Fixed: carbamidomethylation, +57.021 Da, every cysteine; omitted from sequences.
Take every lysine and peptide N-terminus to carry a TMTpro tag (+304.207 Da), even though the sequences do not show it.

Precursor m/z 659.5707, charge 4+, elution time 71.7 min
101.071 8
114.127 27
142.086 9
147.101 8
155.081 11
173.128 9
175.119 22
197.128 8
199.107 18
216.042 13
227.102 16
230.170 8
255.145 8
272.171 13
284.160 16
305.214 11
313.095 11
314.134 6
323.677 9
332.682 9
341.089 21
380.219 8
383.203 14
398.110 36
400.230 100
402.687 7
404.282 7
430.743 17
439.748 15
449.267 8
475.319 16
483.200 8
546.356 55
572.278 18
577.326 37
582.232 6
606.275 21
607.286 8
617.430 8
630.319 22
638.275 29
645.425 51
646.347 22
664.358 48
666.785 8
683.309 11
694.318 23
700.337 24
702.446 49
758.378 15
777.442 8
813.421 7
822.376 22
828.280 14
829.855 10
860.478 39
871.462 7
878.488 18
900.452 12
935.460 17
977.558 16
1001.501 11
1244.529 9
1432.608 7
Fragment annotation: imm. Q 101.071; y1 175.119; imm. Y(ph) 216.042; cleaved tag 305.214; internal-PES 314.134; y3-NH3 383.203; y3 400.230; b2 449.267; y5 572.278; b3 577.326; b4-H2O 646.347; b4 664.358; y6-NH3 683.309; y6 700.337; b5 777.442; y7 813.421; y14 2+ 829.855; b6-H2O 860.478; b6 878.488; y8 900.452; b7 977.558; y9 1001.501; y10 1244.529; y12 1432.608
Putative peptide: SGQSLTVPESTY[+79.9663]TSIQGDPQR
Estimated confidence: good, 95%
Mods: phosphorylation on Y12
Explained intensity: 42%
From protein: Phosphoprotein associated with glycosphingolipid-enriched microdomains 1 (PAG1, Q9NWQ8)
Location: 330-350
Observed mass: 2634.254 Da

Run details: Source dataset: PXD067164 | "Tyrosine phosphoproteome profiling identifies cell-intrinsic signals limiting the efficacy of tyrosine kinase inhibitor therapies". Species sampled: Homo sapiens. Proteins were proteolysed with trypsin. Instrument and fragmentation method: Orbitrap Exploris 480, HCD.